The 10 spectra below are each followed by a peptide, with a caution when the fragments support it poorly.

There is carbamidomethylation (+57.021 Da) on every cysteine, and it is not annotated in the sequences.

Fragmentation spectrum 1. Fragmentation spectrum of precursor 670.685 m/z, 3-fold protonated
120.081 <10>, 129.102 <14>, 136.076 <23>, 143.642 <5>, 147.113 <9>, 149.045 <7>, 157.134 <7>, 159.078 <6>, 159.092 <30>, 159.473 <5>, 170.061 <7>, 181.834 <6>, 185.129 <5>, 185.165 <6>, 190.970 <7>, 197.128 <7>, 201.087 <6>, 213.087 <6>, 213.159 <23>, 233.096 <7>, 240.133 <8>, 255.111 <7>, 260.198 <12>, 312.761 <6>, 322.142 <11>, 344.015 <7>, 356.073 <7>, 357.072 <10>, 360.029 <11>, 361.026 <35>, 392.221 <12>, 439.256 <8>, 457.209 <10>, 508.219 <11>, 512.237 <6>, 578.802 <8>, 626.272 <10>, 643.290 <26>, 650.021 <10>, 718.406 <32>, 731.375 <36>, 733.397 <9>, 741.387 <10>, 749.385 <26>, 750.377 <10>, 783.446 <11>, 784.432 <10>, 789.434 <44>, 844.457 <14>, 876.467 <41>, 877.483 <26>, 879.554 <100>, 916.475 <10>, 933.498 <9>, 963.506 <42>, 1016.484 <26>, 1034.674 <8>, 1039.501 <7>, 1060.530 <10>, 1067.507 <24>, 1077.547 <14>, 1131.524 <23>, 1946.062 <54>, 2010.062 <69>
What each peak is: 147.113 y1, 260.198 y2, 718.406 y6, 789.434 y7, 876.467 y8, 963.506 y9, 1077.547 y10, 749.385 b6, 933.498 b8, 129.102 y1-H2O, 1060.530 y10-NH3, 240.133 b2-NH3, 731.375 b6-H2O, 844.457 b7-H2O, 916.475 b8-NH3, 136.076 Y immonium
Proposed peptide: QKYESLIANSSAEETVLK
Chance of being right: 90%
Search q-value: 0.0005
From protein: CAP-Gly domain-containing linker protein 1-like isoform X1 (LOC113491690, A0A7E5V8H7)
Protein positions: 1291-1308

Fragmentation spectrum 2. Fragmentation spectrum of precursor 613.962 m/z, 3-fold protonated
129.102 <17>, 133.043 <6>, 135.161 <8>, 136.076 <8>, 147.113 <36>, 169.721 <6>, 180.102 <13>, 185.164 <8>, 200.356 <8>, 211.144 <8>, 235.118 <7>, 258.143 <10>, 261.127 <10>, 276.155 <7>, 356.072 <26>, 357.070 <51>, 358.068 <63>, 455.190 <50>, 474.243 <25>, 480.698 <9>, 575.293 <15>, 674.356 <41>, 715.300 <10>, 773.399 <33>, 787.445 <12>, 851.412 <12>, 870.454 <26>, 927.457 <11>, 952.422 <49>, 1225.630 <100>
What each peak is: 147.113 y1, 773.399 y7, 870.454 y8, 927.457 y9, 261.127 b2, 715.300 b6, 129.102 y1-H2O, 455.190 b4-NH3, 952.422 b9-H2O
Proposed peptide: IM[+15.9949]PNQDPTGPPMQVGNK
Chance of being right: 90%
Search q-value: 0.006
From protein: Calcium-transporting ATPase (LOC113498289, A0A7E5W0D9)
Protein positions: 509-525

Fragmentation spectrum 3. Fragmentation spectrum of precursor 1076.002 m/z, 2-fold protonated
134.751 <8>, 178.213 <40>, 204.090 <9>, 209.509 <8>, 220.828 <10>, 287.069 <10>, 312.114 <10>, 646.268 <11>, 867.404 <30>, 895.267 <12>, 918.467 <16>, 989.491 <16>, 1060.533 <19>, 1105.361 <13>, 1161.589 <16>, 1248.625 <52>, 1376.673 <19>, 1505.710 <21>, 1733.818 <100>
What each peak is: 918.467 y9, 989.491 y10, 1060.533 y11, 1161.589 y12, 1248.625 y13, 1376.673 y14, 1505.710 y15, 1733.818 y17, 867.404 y17^2
Proposed peptide: TSAGTPMEQSTAASSSQSPVAR
Chance of being right: 90%
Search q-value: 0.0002
From protein: Ubiquitin-like protein 7 (LOC113503372, A0A7E5WJV0)
Protein positions: 315-336

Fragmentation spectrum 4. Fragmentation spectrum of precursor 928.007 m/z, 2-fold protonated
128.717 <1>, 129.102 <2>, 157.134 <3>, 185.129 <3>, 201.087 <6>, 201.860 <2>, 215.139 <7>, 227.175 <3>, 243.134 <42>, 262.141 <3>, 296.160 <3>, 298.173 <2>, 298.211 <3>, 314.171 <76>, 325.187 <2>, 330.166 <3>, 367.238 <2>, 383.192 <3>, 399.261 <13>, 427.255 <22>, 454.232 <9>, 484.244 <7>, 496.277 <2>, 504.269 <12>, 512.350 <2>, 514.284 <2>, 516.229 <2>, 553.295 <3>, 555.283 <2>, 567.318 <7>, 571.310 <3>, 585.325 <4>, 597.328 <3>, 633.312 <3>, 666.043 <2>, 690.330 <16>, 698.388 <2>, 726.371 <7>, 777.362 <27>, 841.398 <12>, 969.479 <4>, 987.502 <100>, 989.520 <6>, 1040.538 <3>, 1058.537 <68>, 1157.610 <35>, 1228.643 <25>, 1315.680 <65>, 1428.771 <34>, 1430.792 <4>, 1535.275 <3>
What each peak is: 262.141 y2, 504.269 y4, 633.312 y5, 690.330 y6, 777.362 y7, 987.502 y9, 1058.537 y10, 1157.610 y11, 1228.643 y12, 1315.680 y13, 1428.771 y14, 243.134 b2, 314.171 b3, 427.255 b4, 129.102 y1-H2O, 969.479 y9-H2O, 1040.538 y10-H2O, 296.160 b3-H2O, 215.139 a2, 399.261 a4, 157.134 AI-CO internal, 185.129 AI internal, 201.087 EA internal, 227.175 IL internal, 298.211 AIL internal, 484.244 PLSGE internal, 597.328 PLSGEL internal
Proposed peptide: LEAILSAVAPLSGELEDK
Chance of being right: 99%
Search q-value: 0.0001

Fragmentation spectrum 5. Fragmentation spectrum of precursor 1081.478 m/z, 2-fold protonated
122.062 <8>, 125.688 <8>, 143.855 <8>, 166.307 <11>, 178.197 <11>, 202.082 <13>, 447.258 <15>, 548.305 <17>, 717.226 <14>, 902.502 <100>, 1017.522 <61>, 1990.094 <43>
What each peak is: 447.258 y4, 548.305 y5, 902.502 y9, 1017.522 y10, 202.082 b2
Proposed peptide: NSNENDEDNIDPASVTSNVK
Chance of being right: 90%
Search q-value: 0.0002
From protein: Centromere protein X (LOC113505228, A0A7E5WTP4)
Protein positions: 4-23

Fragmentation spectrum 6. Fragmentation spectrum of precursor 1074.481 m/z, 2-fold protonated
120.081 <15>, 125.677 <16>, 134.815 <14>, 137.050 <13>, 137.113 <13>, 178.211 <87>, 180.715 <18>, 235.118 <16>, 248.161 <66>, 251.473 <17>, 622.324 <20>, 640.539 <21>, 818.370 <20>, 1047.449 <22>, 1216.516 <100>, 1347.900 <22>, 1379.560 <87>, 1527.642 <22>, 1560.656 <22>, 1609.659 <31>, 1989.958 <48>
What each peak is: 248.161 y2, 622.324 y5, 1216.516 b11, 1379.560 b12, 1609.659 b14-H2O, 120.081 F immonium
Proposed peptide: AQGEEIRSDDDYFTCITK
Chance of being right: 60%
Other contenders: anything else, probability 40%

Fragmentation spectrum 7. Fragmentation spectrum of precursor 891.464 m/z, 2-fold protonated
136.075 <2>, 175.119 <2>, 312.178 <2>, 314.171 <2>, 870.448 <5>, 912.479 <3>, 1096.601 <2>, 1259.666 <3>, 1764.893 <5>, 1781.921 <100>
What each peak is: 175.119 y1, 870.448 y7, 314.171 b3, 912.479 b8, 1096.601 b10, 1259.666 b11, 1781.921 parent, 136.075 Y immonium
Proposed peptide: AIELVRDDAIYYANR
Chance of being right: 90%
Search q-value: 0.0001
From protein: RNA polymerase II-associated protein 3 (LOC113502366, A0A7E5WHS3)
Protein positions: 143-157

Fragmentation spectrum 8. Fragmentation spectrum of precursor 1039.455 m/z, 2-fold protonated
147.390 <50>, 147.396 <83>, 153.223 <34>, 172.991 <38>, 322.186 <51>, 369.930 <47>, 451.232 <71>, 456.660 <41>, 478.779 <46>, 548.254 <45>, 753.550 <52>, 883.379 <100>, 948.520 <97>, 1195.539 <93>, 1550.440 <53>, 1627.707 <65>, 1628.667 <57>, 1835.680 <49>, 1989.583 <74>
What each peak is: 322.186 y2, 451.232 y3, 883.379 y7, 1195.539 b10, 1627.707 b14, 548.254 y4-H2O
Proposed peptide: YGVFRQEAEDSETDEFR
Chance of being right: 60%
Other contenders: anything else, probability 40%

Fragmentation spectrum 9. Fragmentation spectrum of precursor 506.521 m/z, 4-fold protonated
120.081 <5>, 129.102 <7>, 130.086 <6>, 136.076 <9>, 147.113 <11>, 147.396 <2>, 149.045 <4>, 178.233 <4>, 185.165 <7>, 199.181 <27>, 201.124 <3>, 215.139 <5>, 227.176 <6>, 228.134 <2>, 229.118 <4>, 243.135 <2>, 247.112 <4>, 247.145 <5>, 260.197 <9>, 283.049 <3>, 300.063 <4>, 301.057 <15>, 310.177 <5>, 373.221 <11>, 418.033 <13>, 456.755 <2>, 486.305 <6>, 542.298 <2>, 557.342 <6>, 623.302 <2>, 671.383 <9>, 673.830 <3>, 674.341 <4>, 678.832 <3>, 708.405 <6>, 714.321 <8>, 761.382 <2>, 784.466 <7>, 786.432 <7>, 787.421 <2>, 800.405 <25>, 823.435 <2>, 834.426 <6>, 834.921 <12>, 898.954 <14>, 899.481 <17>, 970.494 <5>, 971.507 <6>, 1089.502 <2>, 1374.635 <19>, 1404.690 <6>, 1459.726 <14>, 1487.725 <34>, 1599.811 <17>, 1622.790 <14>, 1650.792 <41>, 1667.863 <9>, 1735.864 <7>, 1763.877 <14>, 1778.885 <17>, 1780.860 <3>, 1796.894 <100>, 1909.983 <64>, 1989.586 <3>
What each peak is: 147.113 y1, 310.177 y2, 708.405 y5, 823.435 y6, 970.494 y7, 542.298 y8^2, 1667.863 y13, 834.426 y13^2, 1796.894 y14, 898.954 y14^2, 1909.983 y15, 227.176 b2, 129.102 y1-H2O, 130.086 y1-NH3, 1778.885 y14-H2O, 199.181 a2, 215.139 IE-CO internal, 243.135 IE internal, 120.081 F immonium, 136.076 Y immonium
Proposed peptide: IIEANRNEIFDREIYK
Chance of being right: 99%
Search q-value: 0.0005
From protein: glutaryl-CoA dehydrogenase (ETF) (LOC113498745, A0A7E5W243)
Protein positions: 69-84

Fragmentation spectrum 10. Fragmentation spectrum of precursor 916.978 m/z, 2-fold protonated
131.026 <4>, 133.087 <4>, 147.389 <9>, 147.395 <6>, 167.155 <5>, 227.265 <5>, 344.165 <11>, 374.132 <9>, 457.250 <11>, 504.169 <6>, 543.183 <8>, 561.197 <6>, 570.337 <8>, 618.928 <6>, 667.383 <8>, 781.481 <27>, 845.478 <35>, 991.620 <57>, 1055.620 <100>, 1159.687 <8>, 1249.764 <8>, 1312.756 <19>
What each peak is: 845.478 y7, 1055.620 y9, 1312.756 y12, 374.132 b4, 781.481 y7-CH4SO, 991.620 y9-CH4SO, 504.169 b5-NH3, 561.197 b6-NH3, 344.165 PVM[+15.9949] internal, 457.250 LPVM[+15.9949] internal, 667.383 PLPVM[+15.9949]L internal
Proposed peptide: SDGNFGSIPLPVM[+15.9949]LIEK
Chance of being right: 90%
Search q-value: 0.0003
From protein: non-specific serine/threonine protein kinase (LOC113494818, A0A7E5VLD4)
Protein positions: 128-144

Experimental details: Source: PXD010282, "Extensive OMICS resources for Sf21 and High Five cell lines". The study covers Spodoptera frugiperda and Trichoplusia ni. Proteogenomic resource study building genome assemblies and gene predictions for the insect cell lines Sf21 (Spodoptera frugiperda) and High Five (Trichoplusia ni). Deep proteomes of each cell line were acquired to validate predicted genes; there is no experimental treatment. The enzyme used for digestion was trypsin. Peaks come from MaxQuant's processed lists, in which most multiply charged fragments are given as 1+.